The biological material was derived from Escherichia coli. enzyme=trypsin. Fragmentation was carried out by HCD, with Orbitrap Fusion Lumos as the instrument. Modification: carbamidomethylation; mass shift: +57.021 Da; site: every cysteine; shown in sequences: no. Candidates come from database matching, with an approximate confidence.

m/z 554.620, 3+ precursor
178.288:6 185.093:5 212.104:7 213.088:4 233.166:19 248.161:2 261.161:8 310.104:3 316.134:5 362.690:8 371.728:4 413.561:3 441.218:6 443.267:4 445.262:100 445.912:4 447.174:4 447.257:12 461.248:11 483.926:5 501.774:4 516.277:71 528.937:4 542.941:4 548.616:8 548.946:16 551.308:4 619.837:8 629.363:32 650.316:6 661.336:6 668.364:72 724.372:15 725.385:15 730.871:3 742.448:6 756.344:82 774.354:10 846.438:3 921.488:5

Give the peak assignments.
m/z 185.093: a(2)
m/z 213.088: b(2)
m/z 310.104: b(3)-NH3
m/z 445.912: y(12)+++
m/z 483.926: y(13)+++
m/z 501.774: y(9)++
m/z 516.277: y(14)+++
m/z 548.616: prec-H2O+++
m/z 548.946: prec-NH3+++
m/z 551.308: y(10)++
m/z 619.837: y(11)++
m/z 650.316: y(6)
m/z 668.364: y(12)++
m/z 725.385: y(13)++
m/z 846.438: y(8)

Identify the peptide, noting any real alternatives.
DPNPHVRPVPGYGEK - firm, 99%